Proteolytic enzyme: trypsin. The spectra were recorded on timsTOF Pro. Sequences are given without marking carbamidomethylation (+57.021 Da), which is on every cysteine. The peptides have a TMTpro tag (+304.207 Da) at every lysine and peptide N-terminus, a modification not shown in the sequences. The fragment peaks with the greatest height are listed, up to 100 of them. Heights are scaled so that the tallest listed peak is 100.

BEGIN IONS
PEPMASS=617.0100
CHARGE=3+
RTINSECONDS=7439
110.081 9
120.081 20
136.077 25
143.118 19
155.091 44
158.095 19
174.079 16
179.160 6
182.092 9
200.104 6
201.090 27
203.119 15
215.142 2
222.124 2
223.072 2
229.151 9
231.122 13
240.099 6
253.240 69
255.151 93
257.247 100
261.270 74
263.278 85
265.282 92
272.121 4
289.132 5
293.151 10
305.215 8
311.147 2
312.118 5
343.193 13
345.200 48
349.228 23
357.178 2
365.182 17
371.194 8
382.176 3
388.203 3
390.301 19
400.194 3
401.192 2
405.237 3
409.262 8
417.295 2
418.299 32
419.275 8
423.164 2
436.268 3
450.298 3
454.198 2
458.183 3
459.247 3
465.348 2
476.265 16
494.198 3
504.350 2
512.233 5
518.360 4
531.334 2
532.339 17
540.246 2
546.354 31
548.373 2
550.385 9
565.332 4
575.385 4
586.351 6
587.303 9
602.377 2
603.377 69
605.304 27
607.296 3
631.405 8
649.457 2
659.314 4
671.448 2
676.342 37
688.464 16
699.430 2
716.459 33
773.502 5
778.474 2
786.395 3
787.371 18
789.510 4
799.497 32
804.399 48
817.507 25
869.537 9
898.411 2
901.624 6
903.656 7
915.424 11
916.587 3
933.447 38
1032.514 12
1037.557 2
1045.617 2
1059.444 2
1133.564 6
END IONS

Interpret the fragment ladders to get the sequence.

The precursor ion (m/z 617.0100, charge 3+) has a neutral mass of 1848.008 Da.

y ladder, starting at 19.018 for water plus a proton, read from the C-terminus:
y 476.265: +457.247 = a stretch of undetermined residues
y 605.304: +129.039 = E
y 676.342: +71.038 = A
y 804.399: +128.057 = Q
y 933.447: +129.048 = E
y 1032.514: +99.067 = V
y 1133.564: +101.050 = T
From the end of the y ladder to the whole peptide (MH+): 715.45 = a stretch of undetermined residues

Starting from a proton (1.007), the b series reads from the N-terminus:
b1 418.299: +417.292 = L/I with the terminal +304.21
b2 546.354: +128.055 = Q
b3 603.377: +57.023 = G
b4 716.459: +113.082 = L/I
b5 817.507: +101.048 = T
b6 916.587: +99.080 = V
b7 1045.617: +129.030 = E

Combined: LQGLTVEQAE[457.247]. These steps give only the mass of each gap. L is written for L/I.

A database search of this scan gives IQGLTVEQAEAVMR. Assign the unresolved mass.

AVMR weighs 457.247, for the gap of 457.247.
Peptide mass: 1848.010 Da (calculated).

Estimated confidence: confident, 99%
Fragment assignments: 158.095 y1-NH3; 203.119 y3++; 272.121 int. AEA; 289.132 y2-NH3; 305.215 whole tag; 357.178 int. VEQ; 371.194 int. AEAV; 388.203 y3-NH3; 390.301 a1; 418.299 b1; 476.265 y4; 518.360 a2; 546.354 b2; 575.385 a3; 586.351 b3-NH3; 587.303 y5-H2O; 603.377 b3; 605.304 y5; 659.314 y6-NH3; 676.342 y6; 688.464 a4; 699.430 b4-NH3; 716.459 b4; 786.395 y7-H2O; 787.371 y7-NH3; 789.510 a5; 799.497 b5-H2O; 804.399 y7; 817.507 b5; 915.424 y8-H2O; 916.587 b6; 933.447 y8; 1032.514 y9; 1045.617 b7; 1133.564 y10
Probable co-eluting peptide: NLVFSDGYVVK, charge 3, m/z 617.03; its peaks: 532.339 b2; 550.385 y2; 631.405 b3; 649.457 y3; 778.474 b4; 869.537 y5; 1037.557 b7